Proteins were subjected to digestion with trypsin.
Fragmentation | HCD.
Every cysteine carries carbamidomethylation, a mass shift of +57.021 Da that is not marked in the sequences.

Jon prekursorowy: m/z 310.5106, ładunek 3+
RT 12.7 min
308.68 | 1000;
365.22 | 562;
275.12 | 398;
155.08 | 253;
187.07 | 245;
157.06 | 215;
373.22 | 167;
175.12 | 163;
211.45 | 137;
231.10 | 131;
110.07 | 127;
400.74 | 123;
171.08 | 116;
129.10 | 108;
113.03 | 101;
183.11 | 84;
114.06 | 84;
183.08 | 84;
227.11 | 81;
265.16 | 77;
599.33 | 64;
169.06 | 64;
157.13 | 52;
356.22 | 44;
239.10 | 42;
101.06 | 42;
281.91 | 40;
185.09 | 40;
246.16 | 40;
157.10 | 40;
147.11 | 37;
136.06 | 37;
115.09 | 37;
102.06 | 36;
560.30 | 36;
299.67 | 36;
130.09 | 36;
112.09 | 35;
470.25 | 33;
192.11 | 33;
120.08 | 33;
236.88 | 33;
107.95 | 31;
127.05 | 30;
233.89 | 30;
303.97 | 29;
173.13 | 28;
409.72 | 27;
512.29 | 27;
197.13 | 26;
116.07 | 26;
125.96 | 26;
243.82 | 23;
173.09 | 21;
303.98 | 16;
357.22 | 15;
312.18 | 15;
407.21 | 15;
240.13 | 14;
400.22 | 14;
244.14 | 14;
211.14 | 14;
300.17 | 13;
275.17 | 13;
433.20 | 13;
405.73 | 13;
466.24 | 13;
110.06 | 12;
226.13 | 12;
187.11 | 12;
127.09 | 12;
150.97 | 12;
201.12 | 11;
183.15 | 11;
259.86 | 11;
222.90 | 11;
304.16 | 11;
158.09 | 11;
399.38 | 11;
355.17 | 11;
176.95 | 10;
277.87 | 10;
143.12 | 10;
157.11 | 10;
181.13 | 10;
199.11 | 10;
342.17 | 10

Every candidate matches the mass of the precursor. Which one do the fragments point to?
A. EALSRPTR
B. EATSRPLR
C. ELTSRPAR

A, i.e. EALSRPTR.

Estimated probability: 99%
Annotation: 308.68 y5++ | 365.22 y6++ | 373.22 y3+ | 175.12 y1+ | 400.74 y7++ | 183.11 int(LS-H2O) | 183.08 b2-H2O+ | 265.16 y4++ | 599.33 y5-NH3+ | 356.22 y6-H2O++ | 102.06 a1+ | 299.67 y5-H2O++ | 112.09 immonium R-NH3 | 173.13 int(LS-CO) | 512.29 y4-NH3+ | 243.82 y6+++ | 173.09 a2+ | 357.22 int(LSR) | 244.14 int(SR) | 300.17 y5-NH3++ | 226.13 int(SR-H2O) | 187.11 y3++ | 201.12 int(LS) | 158.09 y1-NH3+ | 157.11 y1-H2O+ | 199.11 int(PT)